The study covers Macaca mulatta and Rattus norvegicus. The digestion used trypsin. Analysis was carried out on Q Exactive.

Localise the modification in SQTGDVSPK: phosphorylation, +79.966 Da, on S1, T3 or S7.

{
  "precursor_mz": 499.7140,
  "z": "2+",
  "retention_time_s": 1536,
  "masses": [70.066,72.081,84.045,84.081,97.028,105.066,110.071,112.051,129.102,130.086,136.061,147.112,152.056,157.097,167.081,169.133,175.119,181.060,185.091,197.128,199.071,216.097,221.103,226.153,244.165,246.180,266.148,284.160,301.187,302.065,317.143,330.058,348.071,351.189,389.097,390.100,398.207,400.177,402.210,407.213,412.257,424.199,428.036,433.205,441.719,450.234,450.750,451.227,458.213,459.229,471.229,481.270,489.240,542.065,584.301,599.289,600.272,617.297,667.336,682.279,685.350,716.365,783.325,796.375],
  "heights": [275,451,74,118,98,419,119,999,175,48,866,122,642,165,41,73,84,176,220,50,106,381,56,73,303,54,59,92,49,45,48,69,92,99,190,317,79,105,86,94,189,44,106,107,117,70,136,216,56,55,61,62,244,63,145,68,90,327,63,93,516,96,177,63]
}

Site assignment: S7 (SQTGDVS[Phospho]PK). The fragment evidence, b3 at 317.143 and y6 at 682.279, agrees with S7 but not with T3. S7, not S1, is consistent with b2 at 216.097, y6 at 682.279 and y7 at 783.325.

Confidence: 99%
Assignments:
  70.066 imm. P
  72.081 imm. V
  84.045 imm. Q-NH3
  84.081 imm. K-NH3
  129.102 y1-H2O
  130.086 y1-NH3
  147.112 y1
  199.071 b2-NH3
  216.097 b2
  226.153 y2-H2O
  244.165 y2
  317.143 b3
  412.257 y4-H3PO4
  584.301 y6-H3PO4
  682.279 y6
  685.350 y7-H3PO4
  783.325 y7